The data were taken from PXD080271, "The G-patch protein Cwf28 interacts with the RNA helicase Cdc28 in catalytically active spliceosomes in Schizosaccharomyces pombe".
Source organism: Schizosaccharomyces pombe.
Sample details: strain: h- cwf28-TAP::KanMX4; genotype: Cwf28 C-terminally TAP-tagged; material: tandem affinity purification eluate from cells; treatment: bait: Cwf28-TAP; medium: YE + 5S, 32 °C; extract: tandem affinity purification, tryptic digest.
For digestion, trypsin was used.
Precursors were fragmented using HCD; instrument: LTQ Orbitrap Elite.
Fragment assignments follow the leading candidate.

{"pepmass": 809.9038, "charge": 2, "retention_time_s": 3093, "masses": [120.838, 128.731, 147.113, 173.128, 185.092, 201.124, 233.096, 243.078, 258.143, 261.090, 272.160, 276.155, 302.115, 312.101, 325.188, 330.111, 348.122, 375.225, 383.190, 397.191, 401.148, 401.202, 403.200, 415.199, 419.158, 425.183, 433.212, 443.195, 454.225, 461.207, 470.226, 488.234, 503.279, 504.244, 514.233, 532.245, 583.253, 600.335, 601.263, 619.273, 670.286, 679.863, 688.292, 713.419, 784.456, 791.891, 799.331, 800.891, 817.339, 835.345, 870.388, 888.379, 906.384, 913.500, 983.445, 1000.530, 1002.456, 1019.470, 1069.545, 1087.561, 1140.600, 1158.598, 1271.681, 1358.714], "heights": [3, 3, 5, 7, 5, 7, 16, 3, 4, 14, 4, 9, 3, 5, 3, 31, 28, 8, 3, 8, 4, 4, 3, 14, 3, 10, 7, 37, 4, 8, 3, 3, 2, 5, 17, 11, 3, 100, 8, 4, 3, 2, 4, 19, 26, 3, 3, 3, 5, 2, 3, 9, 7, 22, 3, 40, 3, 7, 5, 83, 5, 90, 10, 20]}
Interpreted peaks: 147.11 = y1; 173.13 = internal SI-CO; 201.12 = internal SI; 233.10 = a2; 243.08 = b2-H2O; 258.14 = y2-H2O; 261.09 = b2; 272.16 = internal SIA; 276.16 = y2; 325.19 = internal PQV; 330.11 = b3-H2O; 348.12 = b3; 375.23 = y3; 401.20 = internal SEAL; 403.20 = internal MSIA; 433.21 = a4; 443.20 = b4-H2O; 461.21 = b4; 503.28 = y4; 504.24 = a5; 514.23 = b5-H2O; 532.25 = b5; 600.34 = y5; 601.26 = b6-H2O; 619.27 = b6; 679.86 = y13(2+); 688.29 = b7-H2O; 713.42 = y6; 784.46 = y7; 800.89 = prec-H2O(2+); 817.34 = b8-H2O; 835.35 = b8; 888.38 = b9-H2O; 906.38 = b9; 913.50 = y8; 1000.53 = y9; 1019.47 = b10; 1069.55 = y10-H2O; 1087.56 = y10; 1158.60 = y11; 1271.68 = y12; 1358.71 = y13
Proposed sequence: EMSIASSEALPQVEK, probability 99%
Modifications: none
Precursor mass error: +0.7 ppm
Intensity explained: 88%
Cleavages seen: 13 of 14
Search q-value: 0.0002
Measured neutral mass: 1617.793 Da
Order not fixed by the main ion series: E1-M2